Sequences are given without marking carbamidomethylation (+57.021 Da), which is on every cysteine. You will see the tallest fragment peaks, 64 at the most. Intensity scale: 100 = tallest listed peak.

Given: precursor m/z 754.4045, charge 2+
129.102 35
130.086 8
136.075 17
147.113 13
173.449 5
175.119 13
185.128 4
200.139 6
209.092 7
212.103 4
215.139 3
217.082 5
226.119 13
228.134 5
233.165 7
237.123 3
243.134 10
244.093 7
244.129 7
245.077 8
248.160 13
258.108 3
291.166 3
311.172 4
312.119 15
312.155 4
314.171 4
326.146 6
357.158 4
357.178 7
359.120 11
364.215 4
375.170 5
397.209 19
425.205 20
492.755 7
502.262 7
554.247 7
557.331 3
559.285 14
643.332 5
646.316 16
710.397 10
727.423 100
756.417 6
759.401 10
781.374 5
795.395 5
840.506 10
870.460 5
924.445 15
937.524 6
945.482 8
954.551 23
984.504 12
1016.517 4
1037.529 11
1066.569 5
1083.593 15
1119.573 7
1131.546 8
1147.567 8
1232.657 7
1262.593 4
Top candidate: QRNPFINNYITK - 90%
Mods: none
Formula: C68H106N20O19
Monoisotopic mass: 1506.7943 Da
Precursor mass error: +0.1 ppm
Cleavages seen: 7 of 11
Organism: Fusobacterium nucleatum
Residues the ladder does not order: Q1-F5
Fragment matches: 147.11 -> y1, 248.16 -> y2, 643.33 -> b5, 756.42 -> b6, 870.46 -> b7, 984.50 -> b8, 492.76 -> b8(2+), 1147.57 -> b9, 129.10 -> y1-H2O, 130.09 -> y1-NH3, 1119.57 -> a9, 136.08 -> Imm-Y
Likely interfering peptide: DKMDAWLSGPNGSK (2+, m/z 753.36): 244.13 -> b2, 291.17 -> y3, 375.17 -> b3, 502.26 -> y5, 559.29 -> y6, 646.32 -> y7, 759.40 -> y8, 945.48 -> y9, 1016.52 -> y10, 1131.55 -> y11, 1262.59 -> y12

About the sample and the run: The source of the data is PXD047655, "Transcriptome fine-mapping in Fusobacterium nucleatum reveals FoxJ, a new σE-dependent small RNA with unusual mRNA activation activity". This sample is of Fusobacterium nucleatum subsp. nucleatum ATCC 23726 origin. Sample conditions: strain: ATCC 23726; material: cells; genome: NZ_CP028109.1. Enzyme: trypsin. Peptides were fragmented with HCD and the spectra were recorded on Orbitrap Fusion.